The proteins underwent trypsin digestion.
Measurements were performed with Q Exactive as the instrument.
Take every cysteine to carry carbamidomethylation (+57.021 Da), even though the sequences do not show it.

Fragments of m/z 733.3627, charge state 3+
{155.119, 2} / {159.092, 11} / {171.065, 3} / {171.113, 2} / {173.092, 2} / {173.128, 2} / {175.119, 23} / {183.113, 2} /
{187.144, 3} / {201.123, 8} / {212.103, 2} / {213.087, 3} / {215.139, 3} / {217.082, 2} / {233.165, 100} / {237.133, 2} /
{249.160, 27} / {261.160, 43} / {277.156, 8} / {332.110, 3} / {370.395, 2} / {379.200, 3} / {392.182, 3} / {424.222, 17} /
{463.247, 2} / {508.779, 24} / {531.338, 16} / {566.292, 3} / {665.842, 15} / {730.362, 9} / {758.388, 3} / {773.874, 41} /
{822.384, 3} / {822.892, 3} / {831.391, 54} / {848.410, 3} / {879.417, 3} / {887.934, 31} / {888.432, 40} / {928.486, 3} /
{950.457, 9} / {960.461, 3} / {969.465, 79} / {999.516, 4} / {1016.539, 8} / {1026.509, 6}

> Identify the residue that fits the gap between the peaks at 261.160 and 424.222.
The match is tyrosine (Y): gap 163.062, residue mass 163.063.

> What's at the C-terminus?
Arginine, written R.

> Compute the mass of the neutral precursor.
From (m/z − 1.00728) × 3 we get 2197.066 Da.

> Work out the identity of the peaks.
233.165 is a2, 969.465 is y17^2+, 831.391 is y15^2+, 261.160 is b2, 773.874 is y14^2+, 888.432 is y16^2+ 13C, 887.934 is y16^2+, 249.160 is IY-CO internal, 508.779 is y9^2+, 175.119 is y1, 424.222 is b3, 531.338 is y4, 665.842 is y12^2+, 730.362 is y13^2+, 277.156 is IY internal, 201.123 is SI internal, 999.516 is y9-NH3, 566.292 is y10^2+, 392.182 is YLD internal, 822.892 is y15-H2O^2+ 13C, 960.461 is y17-H2O^2+, 879.417 is y16-NH3^2+, 928.486 is y8-NH3, 379.200 is y6-H2O^2+, 332.110 is DSE internal, 822.384 is y15-H2O^2+, 171.113 is AV internal, 183.113 is SI-H2O internal, 217.082 is SE internal, 173.128 is SI-CO internal

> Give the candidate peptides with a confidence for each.
FIYLDSEAQDAAVEDSIRR
Probability correct: 99%

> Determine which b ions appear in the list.
b2 and b3.